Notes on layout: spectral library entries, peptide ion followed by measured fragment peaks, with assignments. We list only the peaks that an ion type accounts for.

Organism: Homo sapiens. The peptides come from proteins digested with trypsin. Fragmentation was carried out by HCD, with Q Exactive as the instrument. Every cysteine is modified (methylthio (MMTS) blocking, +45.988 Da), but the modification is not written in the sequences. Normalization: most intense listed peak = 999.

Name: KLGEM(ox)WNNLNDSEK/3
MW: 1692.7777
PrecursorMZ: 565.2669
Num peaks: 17
129.102 999 y1-18
130.086 265 y1-17
147.113 487 y1
159.091 917 imm. W
242.187 50 b2
258.145 162 y2-18
276.155 170 y2
334.107 242 int. GEM(ox)
363.186 403 y3
428.248 115 b4
478.212 265 y4
511.286 412 b5-64
574.245 72 y5-18
592.255 863 y5
705.341 269 y6
802.357 200 y7-17
819.380 236 y7
Conf.: 99%

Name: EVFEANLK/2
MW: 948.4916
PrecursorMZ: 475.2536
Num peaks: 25
72.081 455 imm. V
84.045 102 imm. E-18
84.081 192 imm. K-17
86.097 333 imm. L/I
87.056 118 imm. N
102.055 145 a1
120.081 999 imm. F
129.102 248 y1-18
130.086 92 y1-17
147.113 215 y1
186.087 80 int. AN
201.123 397 a2
211.108 78 b2-18
229.118 55 b2
249.123 152 int. FE-28
260.197 106 y2
277.119 107 int. FE
297.119 45 int. EAN-18
315.129 71 int. EAN
357.212 40 y3-17
374.239 52 y3
445.278 220 y4
556.308 70 y5-18
574.318 101 y5
721.385 53 y6
Conf.: 99%

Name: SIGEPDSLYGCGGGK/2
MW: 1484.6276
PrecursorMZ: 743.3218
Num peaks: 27
129.102 50 y1-18
130.087 19 y1-17
136.076 66 imm. Y
147.113 59 y1
159.076 28 int. GE-28
173.128 999 a2
185.092 50 int. PD-28
187.071 109 int. GE
201.123 344 b2
204.134 49 y2
213.087 111 int. PD
240.133 19 b3-18
258.145 245 b3
261.156 61 y3
282.108 27 int. PDS-18
300.118 119 int. PDS
318.177 95 y4
359.189 16 a4
387.188 27 b4
413.204 24 int. PDSL
467.173 106 y5
524.194 319 y6
687.258 208 y7
800.340 57 y8
887.371 111 y9
1002.400 66 y10
1099.458 205 y11
Conf.: 99%

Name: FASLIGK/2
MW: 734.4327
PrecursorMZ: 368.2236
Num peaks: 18
84.081 54 imm. K-17
86.097 150 imm. L/I
120.081 999 imm. F
129.102 88 y1-18
130.086 36 y1-17
147.112 66 y1
159.077 15 int. AS
173.129 61 int. SL-28
186.123 44 y2-18
191.118 185 a2
201.123 71 int. SL
204.134 246 y2
219.112 62 b2
254.150 57 int. ASL-18
272.160 39 int. ASL
317.219 121 y3
517.333 73 y5
588.369 43 y6
Conf.: 99%

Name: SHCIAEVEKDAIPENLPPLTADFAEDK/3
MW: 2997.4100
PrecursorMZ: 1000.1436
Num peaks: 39
207.087 24 b2-18
211.144 29 int. IP
225.098 605 b2
227.102 243 int. PE
244.129 33 y2-18
262.140 138 y2
308.196 106 int. LPP
341.145 611 int. PEN
356.086 25 b3-18
373.173 32 y3-18
374.094 486 b3
391.184 28 y3
409.247 29 int. PPLT
454.229 196 int. IPEN
459.185 50 a4
462.219 51 y4
463.171 50 int. CIAE
487.177 195 b4
540.205 35 b5-18
553.774 41 y10^2
554.273 41 y10^2 isotope
558.217 144 b5
579.744 36 b10^2
595.309 319 int. PPLTAD
602.299 392 y11^2
609.286 158 y5
687.260 320 b6
724.316 104 y6
896.401 178 y8
915.369 160 b8
1009.488 43 y9
1010.490 46 y9 isotope
1106.539 388 y10
1158.483 38 b10
1185.585 167 y11-18
1203.591 999 y11
1229.531 179 b11
1342.623 208 b12
1656.815 87 y15
Conf.: 99%

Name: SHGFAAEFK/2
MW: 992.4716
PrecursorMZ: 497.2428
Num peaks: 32
84.045 141 imm. E-18
84.081 617 imm. K-17
101.108 83 imm. K
102.055 141 imm. E
110.072 579 imm. H
115.087 38 int. AA-28
120.081 651 imm. F
129.102 999 y1-18
130.086 477 y1-17
143.082 43 int. AA
147.113 645 y1
167.093 237 int. HG-28
195.088 214 int. HG
197.103 280 a2
205.097 101 int. GF
207.087 87 b2-18
225.098 932 b2
264.109 33 b3-18
276.133 206 int. GFA
282.120 161 b3
294.181 479 y2
347.170 31 int. GFAA
401.190 33 a4
405.215 125 y3-18
429.188 32 b4
453.728 38 y8^2
472.232 33 a5
494.263 44 y4
500.224 43 b5
565.294 78 y5
571.257 38 b6
769.385 161 y7
Conf.: 99%